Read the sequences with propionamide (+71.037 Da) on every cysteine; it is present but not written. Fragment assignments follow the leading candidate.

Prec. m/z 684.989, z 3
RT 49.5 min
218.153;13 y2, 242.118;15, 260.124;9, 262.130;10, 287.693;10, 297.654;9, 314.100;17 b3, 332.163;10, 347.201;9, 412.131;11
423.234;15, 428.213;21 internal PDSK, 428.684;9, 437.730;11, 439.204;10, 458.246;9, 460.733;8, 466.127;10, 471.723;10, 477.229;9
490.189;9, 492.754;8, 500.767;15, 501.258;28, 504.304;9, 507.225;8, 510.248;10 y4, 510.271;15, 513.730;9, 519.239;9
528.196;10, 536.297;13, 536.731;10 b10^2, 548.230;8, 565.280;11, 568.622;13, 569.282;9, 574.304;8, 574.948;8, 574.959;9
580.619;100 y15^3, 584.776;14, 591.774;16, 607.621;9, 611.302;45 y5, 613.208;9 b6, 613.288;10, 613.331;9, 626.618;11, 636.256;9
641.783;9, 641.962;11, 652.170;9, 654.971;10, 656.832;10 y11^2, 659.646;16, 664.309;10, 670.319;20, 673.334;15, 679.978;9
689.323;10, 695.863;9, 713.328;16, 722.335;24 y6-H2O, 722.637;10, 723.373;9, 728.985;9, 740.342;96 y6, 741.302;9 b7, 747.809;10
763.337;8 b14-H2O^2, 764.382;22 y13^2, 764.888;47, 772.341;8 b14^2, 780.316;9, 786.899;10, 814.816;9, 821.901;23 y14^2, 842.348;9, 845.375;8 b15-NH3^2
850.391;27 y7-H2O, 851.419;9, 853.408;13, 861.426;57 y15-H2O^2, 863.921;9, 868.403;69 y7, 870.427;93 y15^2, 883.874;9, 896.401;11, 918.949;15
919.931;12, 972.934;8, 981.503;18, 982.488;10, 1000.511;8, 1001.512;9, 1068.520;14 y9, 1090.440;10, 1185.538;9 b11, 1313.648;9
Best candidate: DTD[Dehydrated]PDSKPFSLQETYEAK
Assignment confidence: 0.45
Other contenders: DT[Dehydrated]DPDSKPFSLQETYEAK, probability 0.25; D[Dehydrated]TDPDSKPFSLQETYEAK, probability 0.15
The doubt is over which residue is modified.
Precursor neutral mass: 2051.945 Da

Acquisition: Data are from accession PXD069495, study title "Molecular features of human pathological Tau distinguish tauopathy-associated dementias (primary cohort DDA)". The sample was taken from Homo sapiens. Experimental condition: material: cerebral cortex; clinical group: chronic traumatic encephalopathy; extract: sarkosyl-insoluble fraction. Protein digestion was performed with trypsin. Data were collected on timsTOF Pro.